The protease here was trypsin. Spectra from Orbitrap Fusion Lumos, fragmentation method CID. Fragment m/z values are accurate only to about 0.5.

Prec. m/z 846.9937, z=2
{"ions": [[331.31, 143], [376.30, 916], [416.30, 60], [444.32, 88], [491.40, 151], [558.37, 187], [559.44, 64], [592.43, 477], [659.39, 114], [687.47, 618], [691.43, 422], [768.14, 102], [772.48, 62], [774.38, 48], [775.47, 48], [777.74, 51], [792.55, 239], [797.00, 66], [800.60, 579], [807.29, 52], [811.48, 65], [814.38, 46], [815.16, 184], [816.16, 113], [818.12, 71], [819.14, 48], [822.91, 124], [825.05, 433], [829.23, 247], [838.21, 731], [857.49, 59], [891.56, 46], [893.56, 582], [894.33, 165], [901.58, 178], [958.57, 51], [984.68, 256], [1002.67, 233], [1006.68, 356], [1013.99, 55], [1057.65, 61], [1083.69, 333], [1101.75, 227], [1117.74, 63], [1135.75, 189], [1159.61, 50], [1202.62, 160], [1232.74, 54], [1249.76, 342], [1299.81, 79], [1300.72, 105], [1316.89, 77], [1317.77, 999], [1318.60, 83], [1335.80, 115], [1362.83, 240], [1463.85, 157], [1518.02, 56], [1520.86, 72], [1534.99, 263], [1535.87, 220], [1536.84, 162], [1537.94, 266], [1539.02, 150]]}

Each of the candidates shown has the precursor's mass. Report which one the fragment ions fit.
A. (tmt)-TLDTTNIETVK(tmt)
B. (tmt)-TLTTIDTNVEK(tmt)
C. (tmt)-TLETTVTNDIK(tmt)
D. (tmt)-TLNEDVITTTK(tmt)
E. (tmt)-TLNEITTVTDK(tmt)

Candidate E. Matched b and y ions per candidate: 9 for A, 7 for B, 8 for C, 13 for D and 20 for E.

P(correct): 99%
Annotation: b10 (1317.77) | y1 (376.30) | parent-H2O^2+ (838.21) | b4 (687.47) | y6 (893.56) | b5 (800.60) | y3 (592.43) | y4 (691.43) | y7 (1006.68) | y9 (1249.76) | b8-H2O (1083.69) | b7-H2O (984.68) | y10 (1362.83) | y5 (792.55) | b7 (1002.67) | b8 (1101.75) | y8 (1135.75) | b3 (558.37) | b6 (901.58) | b9 (1202.62) | y2 (491.40) | b1 (331.31) | a4 (659.39) | b10-NH3 (1300.72) | b2 (444.32) | b10 13C (1318.60) | b10-H2O (1299.81) | b3 13C (559.44) | y8-H2O (1117.74) | a5 (772.48) | a2 (416.30) | y9-NH3 (1232.74) | y5-H2O (774.38)